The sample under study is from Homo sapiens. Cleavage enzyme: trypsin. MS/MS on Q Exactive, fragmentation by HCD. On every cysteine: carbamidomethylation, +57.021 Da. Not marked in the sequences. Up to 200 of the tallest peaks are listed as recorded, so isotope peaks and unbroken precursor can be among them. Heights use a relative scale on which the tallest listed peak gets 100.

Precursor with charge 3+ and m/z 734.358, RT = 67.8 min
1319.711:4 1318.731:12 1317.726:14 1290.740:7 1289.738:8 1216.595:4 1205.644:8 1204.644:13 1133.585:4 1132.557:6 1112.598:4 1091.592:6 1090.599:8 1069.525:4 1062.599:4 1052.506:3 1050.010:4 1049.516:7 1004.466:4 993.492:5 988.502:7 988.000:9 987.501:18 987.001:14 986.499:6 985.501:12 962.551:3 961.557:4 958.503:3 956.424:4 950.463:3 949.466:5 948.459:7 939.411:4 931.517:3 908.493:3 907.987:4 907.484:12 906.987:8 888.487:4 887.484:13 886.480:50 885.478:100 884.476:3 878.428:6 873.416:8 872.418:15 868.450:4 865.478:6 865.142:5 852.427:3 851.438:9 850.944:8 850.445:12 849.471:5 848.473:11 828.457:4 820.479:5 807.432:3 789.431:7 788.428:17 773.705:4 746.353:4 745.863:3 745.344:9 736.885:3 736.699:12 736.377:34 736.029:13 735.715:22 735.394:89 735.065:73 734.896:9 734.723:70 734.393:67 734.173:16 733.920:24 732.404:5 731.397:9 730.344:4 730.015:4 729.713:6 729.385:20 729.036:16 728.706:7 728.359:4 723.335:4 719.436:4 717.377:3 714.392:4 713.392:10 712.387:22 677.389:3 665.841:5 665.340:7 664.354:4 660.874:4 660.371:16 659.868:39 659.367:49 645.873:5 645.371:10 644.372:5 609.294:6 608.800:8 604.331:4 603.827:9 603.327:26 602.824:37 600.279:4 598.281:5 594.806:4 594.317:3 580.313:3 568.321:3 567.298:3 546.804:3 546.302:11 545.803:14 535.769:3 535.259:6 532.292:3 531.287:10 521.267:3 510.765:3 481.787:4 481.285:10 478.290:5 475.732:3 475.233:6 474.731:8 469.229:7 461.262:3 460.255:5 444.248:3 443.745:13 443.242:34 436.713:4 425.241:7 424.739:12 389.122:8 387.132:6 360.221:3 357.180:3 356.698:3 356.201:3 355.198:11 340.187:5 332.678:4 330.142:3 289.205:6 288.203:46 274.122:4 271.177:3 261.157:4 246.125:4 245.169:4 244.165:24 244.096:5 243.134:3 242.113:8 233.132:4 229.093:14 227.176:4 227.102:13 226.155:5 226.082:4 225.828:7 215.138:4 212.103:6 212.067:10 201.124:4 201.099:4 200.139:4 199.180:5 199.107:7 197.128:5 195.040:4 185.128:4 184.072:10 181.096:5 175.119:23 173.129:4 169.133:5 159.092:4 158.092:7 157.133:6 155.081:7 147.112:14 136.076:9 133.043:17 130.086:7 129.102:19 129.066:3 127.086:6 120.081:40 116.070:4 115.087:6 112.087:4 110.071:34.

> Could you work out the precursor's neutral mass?
Applying (m/z − 1.00728) × 3 yields 2200.052 Da.

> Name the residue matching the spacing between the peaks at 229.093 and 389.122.
Gap: 160.029 | Match: cysteine (C) with carbamidomethylation | Residue mass: 160.031

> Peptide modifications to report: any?
No modification to report.

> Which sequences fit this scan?
NNCLSRPNIFLCPEIEPK (prob. 90%)

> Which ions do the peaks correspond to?
mz,ion
112.09,immonium R-17
120.08,immonium F
129.10,y1-18
130.09,y1-17
133.04,immonium C(cam)
147.11,y1
201.10,a2
212.07,b2-17
226.16,y2-18
229.09,b2
244.17,y2
245.17,y2 isotope
340.19,int. PEI
355.20,y3-18
356.20,y3-18 isotope
356.70,y6(2+)
387.13,int. CPE
389.12,b3
436.71,y7(2+)
469.23,int. PEIE
481.29,int. RPNI
535.26,b9(2+)
600.28,b10-17(2+)
608.80,b10(2+)
665.34,b11(2+)
665.84,b11(2+) isotope
712.39,y6
713.39,y6 isotope
714.39,y6 2nd isotope
728.36,precursor-18(3+)
745.34,b6
746.35,b6 isotope
850.45,y14(2+)
850.94,y14(2+) isotope
872.42,y7
873.42,y7 isotope
906.99,y15(2+)
907.48,y15(2+) isotope
907.99,y15(2+) 2nd isotope
908.49,y15(2+) 3rd isotope
939.41,b8-17
985.50,y8
986.50,y8 isotope
987.00,y16(2+)
987.50,y16(2+) isotope
988.00,y16(2+) 2nd isotope
988.50,y16(2+) 3rd isotope
1069.53,b9
1216.60,b10